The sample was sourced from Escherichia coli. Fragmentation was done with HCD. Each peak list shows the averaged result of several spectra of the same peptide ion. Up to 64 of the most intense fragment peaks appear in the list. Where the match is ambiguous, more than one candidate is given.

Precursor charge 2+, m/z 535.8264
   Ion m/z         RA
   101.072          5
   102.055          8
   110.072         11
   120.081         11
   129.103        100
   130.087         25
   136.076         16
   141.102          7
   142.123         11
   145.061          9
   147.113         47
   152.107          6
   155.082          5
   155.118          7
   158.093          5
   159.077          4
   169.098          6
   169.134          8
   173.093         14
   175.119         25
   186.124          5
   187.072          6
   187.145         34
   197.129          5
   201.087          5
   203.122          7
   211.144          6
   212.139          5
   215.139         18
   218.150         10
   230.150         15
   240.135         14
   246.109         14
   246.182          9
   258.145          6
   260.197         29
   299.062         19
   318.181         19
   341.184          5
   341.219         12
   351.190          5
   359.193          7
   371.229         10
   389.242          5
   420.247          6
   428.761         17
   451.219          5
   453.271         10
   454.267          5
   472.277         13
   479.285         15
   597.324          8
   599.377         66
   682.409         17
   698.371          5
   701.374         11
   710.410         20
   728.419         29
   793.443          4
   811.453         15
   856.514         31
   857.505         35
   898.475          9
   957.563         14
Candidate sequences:
1) LTKEPLEIK [0.99]
Molecular formula: C49H87N11O15 | Explained intensity: 64% | Order not fixed by the main ion series: P5-L6
Annotated peaks: y1-H2O at 129.103 | y5 at 599.377 | y1 at 147.113 | a2 at 187.145 | y7 at 856.514 | y2 at 260.197 | y6 at 728.419 | y1-NH3 at 130.087 | y6-H2O at 710.410 | b2 at 215.139 | y7^2+ at 428.761 | b6 at 682.409 | y8^2+ at 479.285 | internal-TK at 230.150 | b7 at 811.453 | y8 at 957.563 | internal-KE-H2O at 240.135 | b4 at 472.277 | internal-PLEI at 453.271 | y3-H2O at 371.229 | imm E at 102.055 | internal-TKE at 359.193 | internal-KE at 258.145 | y7-NH3^2+ at 420.247 | internal-PL at 211.144 | b4-H2O at 454.267 | y3 at 389.242 | internal-TK-H2O at 212.139 | internal-TKE-H2O at 341.184 | b2-H2O at 197.129 | b7-H2O at 793.443